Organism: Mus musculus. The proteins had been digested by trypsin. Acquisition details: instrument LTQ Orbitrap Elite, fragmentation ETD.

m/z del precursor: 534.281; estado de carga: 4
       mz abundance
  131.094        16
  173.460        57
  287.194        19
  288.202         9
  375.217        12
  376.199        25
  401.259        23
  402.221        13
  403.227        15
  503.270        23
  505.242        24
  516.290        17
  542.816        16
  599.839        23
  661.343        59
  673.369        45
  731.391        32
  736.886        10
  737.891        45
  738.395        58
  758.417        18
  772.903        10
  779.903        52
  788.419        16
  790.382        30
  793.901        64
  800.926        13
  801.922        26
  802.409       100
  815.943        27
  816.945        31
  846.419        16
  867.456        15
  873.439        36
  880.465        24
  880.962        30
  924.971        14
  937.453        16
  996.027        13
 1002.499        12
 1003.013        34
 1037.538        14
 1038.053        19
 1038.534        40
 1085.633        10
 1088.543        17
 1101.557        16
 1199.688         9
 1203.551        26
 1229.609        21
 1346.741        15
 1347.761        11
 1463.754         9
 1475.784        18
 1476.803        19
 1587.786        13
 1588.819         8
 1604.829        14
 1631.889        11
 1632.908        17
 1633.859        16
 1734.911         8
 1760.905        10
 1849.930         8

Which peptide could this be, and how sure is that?
QVMEREFNNLLALGTDRK
Reliability: secure, 99%

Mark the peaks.
ion	m/z
z1	131.094
z2	287.194
z2+H	288.202
c3	376.199
z3	402.221
z3+H	403.227
z4	503.270
c4	505.242
z10++	542.816
z11++	599.839
c5	661.343
z6	673.369
z13++	737.891
z13++ M+1	738.395
c13++	788.419
c6	790.382
z14++	815.943
c15++	867.456
z15++	880.465
z15++ M+1	880.962
c16++	924.971
c7	937.453
c17++	1003.013
z10+H	1085.633
z12+H	1346.741
z13+H	1475.784
z14+H	1631.889

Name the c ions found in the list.
c3, c4, c5, c6, c7, c13, c15, c16 and c17.